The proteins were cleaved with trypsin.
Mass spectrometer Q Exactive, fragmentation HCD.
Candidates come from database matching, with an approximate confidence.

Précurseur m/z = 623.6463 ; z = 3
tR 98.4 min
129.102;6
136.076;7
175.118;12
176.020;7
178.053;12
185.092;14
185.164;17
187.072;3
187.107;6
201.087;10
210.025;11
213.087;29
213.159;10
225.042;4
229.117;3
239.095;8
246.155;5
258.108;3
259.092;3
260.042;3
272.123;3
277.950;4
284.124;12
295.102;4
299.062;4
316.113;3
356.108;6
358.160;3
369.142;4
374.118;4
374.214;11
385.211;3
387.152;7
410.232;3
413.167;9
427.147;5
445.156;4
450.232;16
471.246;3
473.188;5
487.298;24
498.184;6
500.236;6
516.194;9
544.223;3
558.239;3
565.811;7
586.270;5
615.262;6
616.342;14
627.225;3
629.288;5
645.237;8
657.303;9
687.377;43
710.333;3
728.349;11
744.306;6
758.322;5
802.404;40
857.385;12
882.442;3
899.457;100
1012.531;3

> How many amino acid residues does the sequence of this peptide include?
A total of 17 residues.

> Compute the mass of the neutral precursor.
Using (m/z − 1.00728) × 3, the mass is 1867.917 Da.

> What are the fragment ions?
y1 +R at 175.118; y2 +A at 246.155; y3 +Q at 374.214; y4 +I at 487.298; y5 +E at 616.342; y6 +A at 687.377; y7 +D at 802.404; y8 +P at 899.457; y8++ at 450.232; b2 +IV at 213.159; b4 +EE at 471.246; b5 +D at 586.270; b6 +A at 657.303; b7 +A at 728.349; b8 +E at 857.385; b7-H2O at 710.333; a2 at 185.164; internal PD-CO at 185.092; internal DA at 187.072; internal AE at 201.087; internal PD at 213.087; internal VE at 229.117; internal DAA at 258.108; internal EE at 259.092; internal AAE at 272.123; internal PDA at 284.124; internal EDA at 316.113; internal EED-H2O at 356.108; internal VEE at 358.160; internal EED at 374.118; internal AAEI at 385.211; internal EDAA at 387.152; internal PDAE at 413.167; internal EEDA at 445.156; internal VEED at 473.188

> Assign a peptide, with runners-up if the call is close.
IVEEDAAEIPDAEIQAR (0.99)

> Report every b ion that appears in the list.
b2, b4, b5, b6, b7 and b8.

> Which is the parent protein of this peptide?
Uncharacterized protein (LtaPh_3028900, A0A640KMF6, Leishmania tarentolae), residues 161 to 177.

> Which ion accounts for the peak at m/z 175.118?
The peak at m/z 175.118 is the ion y1, which here means the last residue (R), charge 1+.